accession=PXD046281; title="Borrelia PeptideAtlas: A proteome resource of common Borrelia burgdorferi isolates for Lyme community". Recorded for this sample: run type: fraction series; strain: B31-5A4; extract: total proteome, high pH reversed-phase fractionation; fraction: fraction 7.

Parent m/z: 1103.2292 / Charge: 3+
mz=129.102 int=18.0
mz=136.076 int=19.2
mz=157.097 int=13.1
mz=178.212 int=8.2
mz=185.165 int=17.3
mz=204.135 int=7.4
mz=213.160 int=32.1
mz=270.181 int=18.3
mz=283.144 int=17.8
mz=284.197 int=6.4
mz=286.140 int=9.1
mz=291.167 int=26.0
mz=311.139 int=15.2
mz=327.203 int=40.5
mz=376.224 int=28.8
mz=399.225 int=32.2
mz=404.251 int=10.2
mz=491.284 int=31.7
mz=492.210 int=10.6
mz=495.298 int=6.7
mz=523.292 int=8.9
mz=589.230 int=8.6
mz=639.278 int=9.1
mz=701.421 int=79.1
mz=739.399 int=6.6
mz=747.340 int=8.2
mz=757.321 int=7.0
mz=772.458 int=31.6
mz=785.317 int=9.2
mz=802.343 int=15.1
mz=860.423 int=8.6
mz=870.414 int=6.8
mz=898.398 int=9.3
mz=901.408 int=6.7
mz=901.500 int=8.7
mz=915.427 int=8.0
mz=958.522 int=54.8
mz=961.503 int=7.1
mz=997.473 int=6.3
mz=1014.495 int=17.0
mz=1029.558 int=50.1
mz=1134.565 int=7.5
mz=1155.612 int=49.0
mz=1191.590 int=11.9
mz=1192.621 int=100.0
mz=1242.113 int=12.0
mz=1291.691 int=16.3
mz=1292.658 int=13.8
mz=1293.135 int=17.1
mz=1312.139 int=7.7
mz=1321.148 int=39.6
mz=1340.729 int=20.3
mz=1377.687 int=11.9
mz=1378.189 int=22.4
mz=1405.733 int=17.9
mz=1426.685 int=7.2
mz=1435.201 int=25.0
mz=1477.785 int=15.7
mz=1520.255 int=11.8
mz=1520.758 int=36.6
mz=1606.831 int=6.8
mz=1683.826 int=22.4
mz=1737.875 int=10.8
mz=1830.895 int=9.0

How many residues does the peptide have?
31 residues.

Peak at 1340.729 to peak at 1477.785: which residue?
Spacing 137.056 -> histidine (H), residue mass 137.059.

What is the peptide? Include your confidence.
[Acetyl]-IIGIDLGTTNSC[Carbamidomethyl]VAIMEHGKPVVIQNSEGGR (secure)

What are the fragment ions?
747.340 -> y7, 860.423 -> y8, 1155.612 -> y11, 1340.729 -> y13, 1477.785 -> y14, 739.399 -> y14 2+, 1606.831 -> y15, 1737.875 -> y16, 961.503 -> y18 2+, 1134.565 -> y21 2+, 1191.590 -> y22 2+, 1242.113 -> y23 2+, 1321.148 -> y25 2+, 1377.687 -> y26 2+, 1435.201 -> y27 2+, 1520.255 -> y29 2+, 1830.895 -> b17, 1312.139 -> y25-H2O 2+, 1426.685 -> y27-NH3 2+, 284.197 -> int IGI, 286.140 -> int GID, 399.225 -> int IGID, 1378.189 -> y26 2+ 13C, 1520.758 -> y29 2+ 13C

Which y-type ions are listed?
y7, y8, y11, y13, y14, y15, y16, y18, y21, y22, y23, y25, y26, y27 and y29.